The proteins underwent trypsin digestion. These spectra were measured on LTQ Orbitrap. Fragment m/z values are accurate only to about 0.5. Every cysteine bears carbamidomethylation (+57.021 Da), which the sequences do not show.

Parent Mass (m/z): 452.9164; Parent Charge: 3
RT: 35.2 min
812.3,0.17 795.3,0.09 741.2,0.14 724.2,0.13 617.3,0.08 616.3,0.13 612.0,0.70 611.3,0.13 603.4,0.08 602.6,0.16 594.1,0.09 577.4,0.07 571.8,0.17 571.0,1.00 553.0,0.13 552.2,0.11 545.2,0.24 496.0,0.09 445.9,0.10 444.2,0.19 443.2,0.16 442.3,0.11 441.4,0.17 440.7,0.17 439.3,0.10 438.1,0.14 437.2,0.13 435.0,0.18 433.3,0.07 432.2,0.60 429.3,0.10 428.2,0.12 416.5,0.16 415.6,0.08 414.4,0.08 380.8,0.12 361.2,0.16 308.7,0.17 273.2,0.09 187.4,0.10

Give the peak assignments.
y3 = 361.2, y4 = 432.2, y5 = 545.2, y5(2+) = 273.2, y6 = 616.3, y6(2+) = 308.7, y8(2+) = 438.1, y11(2+) = 612.0, b6 = 741.2, b7 = 812.3, y4 M+1 = 433.3

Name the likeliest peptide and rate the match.
1. K(+6)SNFEEALAAHK(+6) (0.99)

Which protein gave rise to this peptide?
Protein disulfide-isomerase (P4hb, P09103), residues 33 to 44.

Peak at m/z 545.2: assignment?
m/z 545.2 = y5; the last 5 residues (LAAHK), charge 1+.

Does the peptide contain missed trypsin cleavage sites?
No missed sites.

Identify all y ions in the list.
y3, y4, y5, y6, y8 and y11.